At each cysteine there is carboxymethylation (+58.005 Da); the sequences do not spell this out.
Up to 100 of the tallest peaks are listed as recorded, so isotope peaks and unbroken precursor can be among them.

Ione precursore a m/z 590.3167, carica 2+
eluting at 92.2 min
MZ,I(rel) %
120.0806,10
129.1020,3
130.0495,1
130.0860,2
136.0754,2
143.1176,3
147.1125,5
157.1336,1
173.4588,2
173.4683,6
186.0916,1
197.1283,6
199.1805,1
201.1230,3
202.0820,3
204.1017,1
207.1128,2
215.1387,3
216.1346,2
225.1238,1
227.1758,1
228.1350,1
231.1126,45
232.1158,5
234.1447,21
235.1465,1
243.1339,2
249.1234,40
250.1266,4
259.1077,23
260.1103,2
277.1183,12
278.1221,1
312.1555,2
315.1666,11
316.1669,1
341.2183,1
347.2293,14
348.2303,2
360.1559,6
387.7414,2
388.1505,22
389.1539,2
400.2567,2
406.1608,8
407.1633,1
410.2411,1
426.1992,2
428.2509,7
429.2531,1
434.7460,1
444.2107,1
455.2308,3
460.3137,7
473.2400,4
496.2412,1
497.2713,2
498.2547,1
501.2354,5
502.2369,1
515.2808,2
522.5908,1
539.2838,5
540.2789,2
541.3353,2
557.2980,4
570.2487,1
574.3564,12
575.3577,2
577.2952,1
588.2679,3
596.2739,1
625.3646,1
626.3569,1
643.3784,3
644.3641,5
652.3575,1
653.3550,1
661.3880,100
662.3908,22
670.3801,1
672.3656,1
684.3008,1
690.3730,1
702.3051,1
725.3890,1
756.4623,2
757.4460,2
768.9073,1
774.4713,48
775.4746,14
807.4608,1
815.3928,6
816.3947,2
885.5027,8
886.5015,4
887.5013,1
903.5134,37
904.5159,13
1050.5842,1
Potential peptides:
1. EFEISNLLSK | almost certain
Mods: none
Monoisotopic mass: 1178.6183 Da
Mass error: +0.5 ppm
Bond coverage: 9 of 9
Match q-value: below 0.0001
Protein match: Myosin heavy chain 8 (MYH8, A0A8W4FM10)
Location: 1081-1090
Organism: Sus scrofa
Neutral mass: 1178.619 Da
Order not fixed by the main ion series: none
Fragment annotation:
120.08  imm. F
129.10  y1-H2O
130.09  y1-NH3
147.11  y1
199.18  internal LL-CO
201.12  internal IS
202.08  internal SN
215.14  internal EI-CO
216.13  y2-H2O
225.12  internal EI-H2O
227.18  internal LL
228.14  internal NL
234.14  y2
235.15  y2 isotope
243.13  internal EI
249.12  a2
250.13  a2 isotope
259.11  b2-H2O
260.11  b2-H2O isotope
277.12  b2
278.12  b2 isotope
315.17  internal ISN
316.17  internal ISN isotope
341.22  internal NLL
347.23  y3
348.23  y3 isotope
387.74  y7++
388.15  b3-H2O
389.15  b3-H2O isotope
406.16  b3
407.16  b3 isotope
428.25  internal ISNL
429.25  internal ISNL isotope
444.21  internal EISN
460.31  y4
501.24  b4-H2O
502.24  b4-H2O isotope
574.36  y5
575.36  y5 isotope
588.27  b5-H2O
643.38  y6-H2O
644.36  y6-NH3
661.39  y6
662.39  y6 isotope
702.31  b6-H2O
756.46  y7-H2O
757.45  y7-NH3
774.47  y7
775.47  y7 isotope
815.39  b7-H2O
816.39  b7-H2O isotope
885.50  y8-H2O
886.50  y8-H2O isotope
887.50  y8-H2O 2nd isotope
903.51  y8
904.52  y8 isotope
1050.58  y9

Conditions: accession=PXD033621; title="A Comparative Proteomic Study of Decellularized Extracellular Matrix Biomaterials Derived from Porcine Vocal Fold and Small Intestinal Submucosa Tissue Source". The analysed material came from Sus scrofa. Sample details: material: vocal fold; treatment: decellularized. Protease used: trypsin. The measurements were made on Orbitrap Fusion.